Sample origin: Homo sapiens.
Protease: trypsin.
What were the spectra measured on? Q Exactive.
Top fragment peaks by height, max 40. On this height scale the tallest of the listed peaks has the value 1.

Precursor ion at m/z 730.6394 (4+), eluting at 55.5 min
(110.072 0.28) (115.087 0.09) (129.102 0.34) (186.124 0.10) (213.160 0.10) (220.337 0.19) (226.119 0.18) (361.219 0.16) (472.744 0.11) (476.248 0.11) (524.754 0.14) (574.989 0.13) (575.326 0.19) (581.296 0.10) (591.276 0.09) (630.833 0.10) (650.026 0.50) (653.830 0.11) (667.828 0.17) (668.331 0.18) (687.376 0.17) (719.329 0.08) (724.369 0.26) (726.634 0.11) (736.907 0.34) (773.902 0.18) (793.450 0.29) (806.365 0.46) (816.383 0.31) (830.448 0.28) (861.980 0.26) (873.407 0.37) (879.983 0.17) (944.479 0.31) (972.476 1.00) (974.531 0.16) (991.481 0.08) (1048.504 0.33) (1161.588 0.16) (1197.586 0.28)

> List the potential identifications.
1. SAGSRIEDGVPQHLVLVLGGKSQDDVSR, 99%

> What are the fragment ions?
b10 (972.476), y18³⁺ (650.026), y7 (806.365), b9 (873.407), y14²⁺ (736.907), y10 (1048.504), b8 (816.383), a10 (944.479), y15²⁺ (793.450), b12 (1197.586), b16²⁺ (830.448), imm(H) (110.072), b14²⁺ (724.369), y16²⁺ (861.980), y16³⁺ isotope (575.326), internal PQ (226.119), b13²⁺ isotope (668.331), b15²⁺ (773.902), b17²⁺ (879.983), b13²⁺ (667.828), y13²⁺ (687.376), y18²⁺ (974.531), y11 (1161.588), y3 (361.219), y10²⁺ (524.754), y16³⁺ (574.989), y4 (476.248), y11²⁺ (581.296), internal LV (213.160), internal GK (186.124), y12²⁺ (630.833), y5 (591.276), y9 (991.481), y6 (719.329)

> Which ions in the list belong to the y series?
y3, y4, y5, y6, y7, y9, y10, y11, y12, y13, y14, y15, y16 and y18.